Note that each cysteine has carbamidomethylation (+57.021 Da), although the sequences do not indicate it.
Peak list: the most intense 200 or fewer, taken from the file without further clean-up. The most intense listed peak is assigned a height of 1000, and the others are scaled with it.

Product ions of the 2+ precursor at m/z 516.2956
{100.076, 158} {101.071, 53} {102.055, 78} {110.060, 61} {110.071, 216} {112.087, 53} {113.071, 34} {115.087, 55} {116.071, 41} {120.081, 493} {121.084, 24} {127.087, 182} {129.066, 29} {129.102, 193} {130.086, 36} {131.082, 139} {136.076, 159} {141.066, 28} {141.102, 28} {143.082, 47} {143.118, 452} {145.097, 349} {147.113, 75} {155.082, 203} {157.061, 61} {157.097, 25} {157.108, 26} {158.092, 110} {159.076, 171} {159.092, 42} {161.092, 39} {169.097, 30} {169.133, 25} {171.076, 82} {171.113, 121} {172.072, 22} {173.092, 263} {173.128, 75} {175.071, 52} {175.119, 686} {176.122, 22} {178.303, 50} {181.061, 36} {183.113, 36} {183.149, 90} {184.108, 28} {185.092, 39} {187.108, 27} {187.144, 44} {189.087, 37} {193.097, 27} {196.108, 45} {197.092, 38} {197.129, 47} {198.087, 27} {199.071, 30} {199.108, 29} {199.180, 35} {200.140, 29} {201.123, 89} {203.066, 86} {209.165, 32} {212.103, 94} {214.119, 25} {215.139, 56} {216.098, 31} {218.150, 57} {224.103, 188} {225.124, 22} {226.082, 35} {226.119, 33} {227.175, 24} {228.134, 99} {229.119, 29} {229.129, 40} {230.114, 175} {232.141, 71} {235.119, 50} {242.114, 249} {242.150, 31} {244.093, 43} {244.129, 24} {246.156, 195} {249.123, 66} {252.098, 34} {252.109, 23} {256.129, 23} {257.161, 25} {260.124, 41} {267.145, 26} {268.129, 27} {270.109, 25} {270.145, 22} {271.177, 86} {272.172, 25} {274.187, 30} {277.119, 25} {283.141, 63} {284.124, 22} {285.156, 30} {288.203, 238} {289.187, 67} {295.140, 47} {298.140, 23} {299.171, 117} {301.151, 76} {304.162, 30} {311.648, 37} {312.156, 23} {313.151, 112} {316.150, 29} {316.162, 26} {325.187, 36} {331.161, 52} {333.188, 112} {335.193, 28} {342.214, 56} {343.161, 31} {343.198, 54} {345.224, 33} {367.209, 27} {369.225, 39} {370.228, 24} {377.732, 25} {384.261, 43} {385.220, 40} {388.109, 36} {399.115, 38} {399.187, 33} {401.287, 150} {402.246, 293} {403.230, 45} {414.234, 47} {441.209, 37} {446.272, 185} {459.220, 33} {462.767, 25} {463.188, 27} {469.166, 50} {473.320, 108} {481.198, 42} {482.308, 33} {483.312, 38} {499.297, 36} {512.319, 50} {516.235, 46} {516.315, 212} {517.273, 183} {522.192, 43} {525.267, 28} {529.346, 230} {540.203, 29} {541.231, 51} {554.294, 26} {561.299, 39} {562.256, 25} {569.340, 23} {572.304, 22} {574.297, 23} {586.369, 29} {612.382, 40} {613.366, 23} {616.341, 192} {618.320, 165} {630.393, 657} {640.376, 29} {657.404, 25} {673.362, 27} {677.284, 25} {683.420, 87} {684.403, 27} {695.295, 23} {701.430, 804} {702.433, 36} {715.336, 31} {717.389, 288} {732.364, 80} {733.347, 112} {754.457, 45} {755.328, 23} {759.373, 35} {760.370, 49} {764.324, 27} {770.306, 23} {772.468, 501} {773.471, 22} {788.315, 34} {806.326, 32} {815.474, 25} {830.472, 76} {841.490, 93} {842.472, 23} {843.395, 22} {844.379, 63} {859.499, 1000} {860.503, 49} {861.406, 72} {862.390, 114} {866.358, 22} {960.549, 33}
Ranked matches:
#1 ATSAATQILR: confident
Modifications: none
Molecular formula: C43H78N14O15
Theoretical neutral mass: 1030.5771 Da
Precursor error: -0.4 ppm
Intensity explained: 46%
Protein match: T-complex protein 1 subunit theta (O3P69_003037, A0AAW0UIU6)
Residues: 511-520
Organism: Scylla paramamosain
Termini: one end was not made by the enzyme
Order not shown by the fragments: none
Fragment assignments: 175.12: y1 +R, 288.20: y2 +L, 401.29: y3 +I, 529.35: y4 +Q, 630.39: y5 +T, 701.43: y6 +A, 772.47: y7 +A, 859.50: y8 +S, 960.55: y9 +T, 173.09: b2 +AT, 260.12: b3 +S, 331.16: b4 +A, 157.11: y1-H2O, 158.09: y1-NH3, 271.18: y2-NH3, 384.26: y3-NH3, 512.32: y4-NH3, 612.38: y5-H2O, 613.37: y5-NH3, 683.42: y6-H2O, 684.40: y6-NH3, 342.21: y6-H2O(2+), 754.46: y7-H2O, 377.73: y7-H2O(2+), 841.49: y8-H2O, 842.47: y8-NH3, 155.08: b2-H2O, 242.11: b3-H2O, 313.15: b4-H2O, 145.10: a2, 115.09: int AA-CO, 131.08: int SA-CO, 141.07: int SA-H2O, 143.08: int AA, 159.08: int SA, 161.09: int TS-CO, 171.08: int TS-H2O, 189.09: int TS, 199.18: int IL-CO, 212.10: int TQ-H2O, 226.12: int AAT-H2O, 227.18: int IL, 230.11: int TQ, 242.15: int QI, 244.13: int AAT, 283.14: int ATQ-H2O, 301.15: int ATQ, 325.19: int TQI-H2O, 343.20: int TQI, 414.23: int ATQI, 101.07: Q immonium, 112.09: R-NH3 immonium, 176.12: y1 isotope, 702.43: y6 isotope, 773.47: y7 isotope, 860.50: y8 isotope

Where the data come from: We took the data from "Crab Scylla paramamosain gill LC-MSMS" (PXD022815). Biological source: Scylla paramamosain. Protease used: trypsin. These are HCD spectra acquired on Orbitrap Fusion Lumos.